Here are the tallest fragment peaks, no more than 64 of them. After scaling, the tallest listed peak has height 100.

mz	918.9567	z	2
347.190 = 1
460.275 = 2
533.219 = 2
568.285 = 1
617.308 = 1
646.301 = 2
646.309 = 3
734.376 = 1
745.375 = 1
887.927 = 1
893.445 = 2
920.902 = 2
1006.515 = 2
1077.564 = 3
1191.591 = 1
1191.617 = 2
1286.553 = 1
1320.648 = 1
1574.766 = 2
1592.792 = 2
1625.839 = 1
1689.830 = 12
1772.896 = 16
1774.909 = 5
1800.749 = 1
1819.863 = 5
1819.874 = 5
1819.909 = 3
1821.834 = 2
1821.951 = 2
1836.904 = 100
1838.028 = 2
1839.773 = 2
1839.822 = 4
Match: FPQC(cam)INALNM(ox)TALEAK
Certainty: almost certain
PTMs: carbamidomethylation on C4 and oxidation on M10 | Elemental formula: C79H129N21O25S2 | Monoisotopic mass: 1835.8910 Da | Precursor mass error: +4.3 ppm | Share of listed intensity explained: 68% | Cleavages seen: 9 of 15 | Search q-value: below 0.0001 | Source protein: Class A beta-lactamase-related serine hydrolase (D1632_04135, A0A3M7LGF2) | Precursor neutral mass: 1835.899 Da
What each peak is:
347.190 = 1 y3
460.275 = 2 y4
533.219 = 2 b4
568.285 = 1 unknown
617.308 = 1 unknown
646.301 = 2 b5
646.309 = 3 unknown
734.376 = 1 unknown
745.375 = 1 unknown
887.927 = 1 unknown
893.445 = 2 y8
920.902 = 2 unknown
1006.515 = 2 y9
1077.564 = 3 y10
1191.591 = 1 y11
1191.617 = 2 unknown
1286.553 = 1 unknown
1320.648 = 1 unknown
1574.766 = 2 y14-H2O
1592.792 = 2 y14
1625.839 = 1 y15-CH4SO
1689.830 = 12 y15
1772.896 = 16 unknown
1774.909 = 5 unknown
1800.749 = 1 unknown
1819.863 = 5 unknown
1819.874 = 5 unknown
1819.909 = 3 unknown
1821.834 = 2 unknown
1821.951 = 2 unknown
1836.904 = 100 p
1838.028 = 2 unknown
1839.773 = 2 unknown
1839.822 = 4 unknown

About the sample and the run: The sample analysed here came from Chryseobacterium nematophagum. The sample: material: culture supernatant (secreted proteins); time: overnight culture; extract: TCA precipitation. Digested with trypsin. Instrument for these spectra: timsTOF HT.